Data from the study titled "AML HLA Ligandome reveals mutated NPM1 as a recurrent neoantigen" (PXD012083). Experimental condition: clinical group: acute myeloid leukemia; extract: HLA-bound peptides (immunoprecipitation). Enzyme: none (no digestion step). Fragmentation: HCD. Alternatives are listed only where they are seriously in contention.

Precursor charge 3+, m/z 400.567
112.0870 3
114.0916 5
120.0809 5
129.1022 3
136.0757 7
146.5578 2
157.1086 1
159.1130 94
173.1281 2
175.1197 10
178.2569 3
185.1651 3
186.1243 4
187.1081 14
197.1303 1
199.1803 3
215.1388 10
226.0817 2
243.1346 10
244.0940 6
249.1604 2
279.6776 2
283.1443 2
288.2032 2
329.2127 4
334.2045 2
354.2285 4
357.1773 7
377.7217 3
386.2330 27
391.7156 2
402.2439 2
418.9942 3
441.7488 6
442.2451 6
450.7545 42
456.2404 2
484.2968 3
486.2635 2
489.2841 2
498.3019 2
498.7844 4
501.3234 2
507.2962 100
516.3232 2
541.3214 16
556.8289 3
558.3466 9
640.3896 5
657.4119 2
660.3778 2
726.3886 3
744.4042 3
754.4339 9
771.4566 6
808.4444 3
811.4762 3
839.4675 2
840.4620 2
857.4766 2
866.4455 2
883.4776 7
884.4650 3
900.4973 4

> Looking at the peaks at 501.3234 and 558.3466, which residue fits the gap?
Delta = 57.0232; match: glycine (G) (residue mass 57.0215).

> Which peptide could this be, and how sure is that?
SVIENVGGRLR
Chance of being right: 99%

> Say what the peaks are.
507.2962: y9++
159.1130: a2
450.7545: y8++
386.2330: y7++
541.3214: y5-NH3
187.1081: b2
243.1346: IE internal
175.1197: y1
215.1388: IE-CO internal
754.4339: y7-NH3
558.3466: y5
357.1773: IEN internal
883.4776: y8-NH3
441.7488: y8-H2O++
771.4566: y7
442.2451: y8-NH3++
244.0940: EN internal
640.3896: y6-NH3
498.7844: y9-NH3++
329.2127: y6++
900.4973: y8
556.8289: y10++
112.0870: R-NH3 immonium
484.2968: y4-NH3
377.7217: y7-NH3++
657.4119: y6
226.0817: EN-H2O internal
288.2032: y2
279.6776: y5++
501.3234: y4
157.1086: y1-H2O

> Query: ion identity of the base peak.
What appears at m/z 507.2962 is y9++, namely the last 9 residues (IENVGGRLR), charge 2+.

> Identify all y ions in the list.
y1, y2, y4, y5, y6, y7, y8, y9 and y10.

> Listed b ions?
b2.